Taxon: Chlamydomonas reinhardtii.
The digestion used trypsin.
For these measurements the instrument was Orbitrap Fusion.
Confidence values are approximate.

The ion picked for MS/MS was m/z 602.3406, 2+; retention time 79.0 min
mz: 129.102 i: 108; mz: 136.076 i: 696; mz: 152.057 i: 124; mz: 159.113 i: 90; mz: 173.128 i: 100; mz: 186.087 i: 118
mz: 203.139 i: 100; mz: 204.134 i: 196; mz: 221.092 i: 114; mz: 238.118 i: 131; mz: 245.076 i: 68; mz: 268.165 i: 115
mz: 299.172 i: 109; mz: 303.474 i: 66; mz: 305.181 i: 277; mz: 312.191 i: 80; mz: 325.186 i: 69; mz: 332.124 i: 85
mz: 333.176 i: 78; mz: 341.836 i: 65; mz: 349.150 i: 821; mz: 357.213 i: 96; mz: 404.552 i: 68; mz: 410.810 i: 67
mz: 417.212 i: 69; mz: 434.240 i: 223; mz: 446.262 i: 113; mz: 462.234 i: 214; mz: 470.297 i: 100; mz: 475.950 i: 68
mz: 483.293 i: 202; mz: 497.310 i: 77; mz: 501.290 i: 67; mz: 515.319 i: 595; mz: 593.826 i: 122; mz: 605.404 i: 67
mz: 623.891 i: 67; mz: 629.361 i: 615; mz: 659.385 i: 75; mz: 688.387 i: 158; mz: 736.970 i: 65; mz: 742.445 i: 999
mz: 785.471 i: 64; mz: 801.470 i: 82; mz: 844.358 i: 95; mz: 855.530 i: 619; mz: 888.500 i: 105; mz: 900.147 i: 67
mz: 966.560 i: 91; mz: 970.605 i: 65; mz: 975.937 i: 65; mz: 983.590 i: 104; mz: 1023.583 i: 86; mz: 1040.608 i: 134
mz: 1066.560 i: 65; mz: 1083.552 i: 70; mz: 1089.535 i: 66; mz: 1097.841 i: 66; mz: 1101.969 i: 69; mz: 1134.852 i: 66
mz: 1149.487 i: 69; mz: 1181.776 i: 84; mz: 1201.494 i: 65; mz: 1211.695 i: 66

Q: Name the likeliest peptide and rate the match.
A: YGQIINPLTGK
Est. probability: 0.99

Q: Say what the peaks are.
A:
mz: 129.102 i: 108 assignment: y1-H2O; mz: 136.076 i: 696 assignment: imm(Y); mz: 152.057 i: 124 assignment: n/a; mz: 159.113 i: 90 assignment: n/a; mz: 173.128 i: 100 assignment: n/a; mz: 186.087 i: 118 assignment: int(GQ)
mz: 203.139 i: 100 assignment: n/a; mz: 204.134 i: 196 assignment: y2; mz: 221.092 i: 114 assignment: b2; mz: 238.118 i: 131 assignment: n/a; mz: 245.076 i: 68 assignment: n/a; mz: 268.165 i: 115 assignment: n/a
mz: 299.172 i: 109 assignment: int(GQI); mz: 303.474 i: 66 assignment: n/a; mz: 305.181 i: 277 assignment: y3; mz: 312.191 i: 80 assignment: int(PLT); mz: 325.186 i: 69 assignment: int(INP); mz: 332.124 i: 85 assignment: b3-NH3
mz: 333.176 i: 78 assignment: n/a; mz: 341.836 i: 65 assignment: n/a; mz: 349.150 i: 821 assignment: b3; mz: 357.213 i: 96 assignment: n/a; mz: 404.552 i: 68 assignment: n/a; mz: 410.810 i: 67 assignment: n/a
mz: 417.212 i: 69 assignment: n/a; mz: 434.240 i: 223 assignment: a4; mz: 446.262 i: 113 assignment: n/a; mz: 462.234 i: 214 assignment: b4; mz: 470.297 i: 100 assignment: n/a; mz: 475.950 i: 68 assignment: n/a
mz: 483.293 i: 202 assignment: y9-H2O^2; mz: 497.310 i: 77 assignment: y5-H2O; mz: 501.290 i: 67 assignment: n/a; mz: 515.319 i: 595 assignment: y5; mz: 593.826 i: 122 assignment: p-NH3^2; mz: 605.404 i: 67 assignment: n/a
mz: 623.891 i: 67 assignment: n/a; mz: 629.361 i: 615 assignment: y6; mz: 659.385 i: 75 assignment: n/a; mz: 688.387 i: 158 assignment: n/a; mz: 736.970 i: 65 assignment: n/a; mz: 742.445 i: 999 assignment: y7
mz: 785.471 i: 64 assignment: n/a; mz: 801.470 i: 82 assignment: n/a; mz: 844.358 i: 95 assignment: n/a; mz: 855.530 i: 619 assignment: y8; mz: 888.500 i: 105 assignment: n/a; mz: 900.147 i: 67 assignment: n/a
mz: 966.560 i: 91 assignment: y9-NH3; mz: 970.605 i: 65 assignment: n/a; mz: 975.937 i: 65 assignment: n/a; mz: 983.590 i: 104 assignment: y9; mz: 1023.583 i: 86 assignment: y10-NH3; mz: 1040.608 i: 134 assignment: y10
mz: 1066.560 i: 65 assignment: n/a; mz: 1083.552 i: 70 assignment: n/a; mz: 1089.535 i: 66 assignment: n/a; mz: 1097.841 i: 66 assignment: n/a; mz: 1101.969 i: 69 assignment: n/a; mz: 1134.852 i: 66 assignment: n/a
mz: 1149.487 i: 69 assignment: n/a; mz: 1181.776 i: 84 assignment: n/a; mz: 1201.494 i: 65 assignment: n/a; mz: 1211.695 i: 66 assignment: n/a

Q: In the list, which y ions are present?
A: y2, y3, y5, y6, y7, y8, y9 and y10.

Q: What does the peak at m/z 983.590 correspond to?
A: Identity of m/z 983.590: y9 - the last 9 residues (QIINPLTGK), charge 1+.

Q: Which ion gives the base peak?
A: The peak at m/z 742.445 is assigned to y7, which represents the last 7 residues (INPLTGK), charge 1+.

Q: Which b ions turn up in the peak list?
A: b2, b3 and b4.